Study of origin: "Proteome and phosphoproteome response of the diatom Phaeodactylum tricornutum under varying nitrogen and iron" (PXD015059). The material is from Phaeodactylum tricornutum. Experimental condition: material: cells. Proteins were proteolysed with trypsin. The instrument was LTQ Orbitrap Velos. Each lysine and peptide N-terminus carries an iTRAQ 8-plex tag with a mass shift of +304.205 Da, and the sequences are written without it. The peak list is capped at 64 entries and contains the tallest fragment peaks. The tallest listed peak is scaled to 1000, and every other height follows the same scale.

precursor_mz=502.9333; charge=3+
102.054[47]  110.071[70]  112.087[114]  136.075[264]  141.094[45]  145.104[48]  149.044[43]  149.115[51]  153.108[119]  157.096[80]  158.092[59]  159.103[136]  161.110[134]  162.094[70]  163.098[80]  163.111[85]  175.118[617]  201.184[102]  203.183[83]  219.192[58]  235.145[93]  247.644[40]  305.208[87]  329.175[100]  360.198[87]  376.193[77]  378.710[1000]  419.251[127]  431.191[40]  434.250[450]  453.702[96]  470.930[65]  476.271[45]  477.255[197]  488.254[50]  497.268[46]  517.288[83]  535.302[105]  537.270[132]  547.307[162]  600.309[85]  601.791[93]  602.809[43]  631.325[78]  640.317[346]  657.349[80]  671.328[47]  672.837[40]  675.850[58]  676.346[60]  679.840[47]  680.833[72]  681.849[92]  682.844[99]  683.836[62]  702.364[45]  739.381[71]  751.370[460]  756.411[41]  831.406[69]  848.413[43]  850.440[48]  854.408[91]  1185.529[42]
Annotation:
immonium R-NH3: 112.087
immonium Y: 136.075
y1-NH3: 158.092
y1: 175.118
y3++: 247.644
y4++: 329.175
y5++: 378.710
b1: 434.250
y3-H2O: 476.271
y3-NH3: 477.255
b2-H2O: 517.288
b2: 535.302
y8++: 537.270
y4-NH3: 640.317
y4: 657.349
y5-NH3: 739.381
b4: 751.370
y5: 756.411
b5: 850.440
y6-NH3: 854.408
Top candidate: Q[Deamidated]TTDVYYRR, 99%
PTMs: deamidation on Q1
Calculated monoisotopic mass: 1505.7781 Da
Explained intensity: 57%